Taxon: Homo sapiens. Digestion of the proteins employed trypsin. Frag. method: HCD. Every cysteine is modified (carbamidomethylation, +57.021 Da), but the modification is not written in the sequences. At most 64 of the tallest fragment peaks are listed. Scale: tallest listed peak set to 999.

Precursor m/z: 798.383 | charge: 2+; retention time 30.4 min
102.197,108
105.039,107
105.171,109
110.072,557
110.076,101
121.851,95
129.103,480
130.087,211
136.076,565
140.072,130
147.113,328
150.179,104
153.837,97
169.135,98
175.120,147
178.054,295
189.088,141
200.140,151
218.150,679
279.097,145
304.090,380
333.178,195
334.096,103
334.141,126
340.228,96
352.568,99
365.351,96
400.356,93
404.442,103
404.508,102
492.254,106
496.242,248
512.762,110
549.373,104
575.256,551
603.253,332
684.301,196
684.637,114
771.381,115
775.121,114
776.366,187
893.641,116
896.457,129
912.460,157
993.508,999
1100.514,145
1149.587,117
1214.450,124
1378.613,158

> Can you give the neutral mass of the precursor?
1594.751 Da, found by subtracting 1.00728 from the m/z and multiplying the difference by 2.

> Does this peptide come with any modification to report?
Nope.

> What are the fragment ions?
147.11,y1
218.15,y2
333.18,y3
496.24,y4
684.30,y6
896.46,y8
993.51,y9
189.09,b2
603.25,b5
912.46,b8
1100.51,b10
1378.61,b12
129.10,y1-H2O
130.09,y1-NH3
200.14,y2-H2O
334.14,b3-H2O
575.26,a5
279.10,internal YD
110.07,imm(H)
136.08,imm(Y)

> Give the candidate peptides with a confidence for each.
TSYNHPVLGMYDAK
Est. probability: 99%

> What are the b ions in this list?
b2, b5, b8, b10 and b12.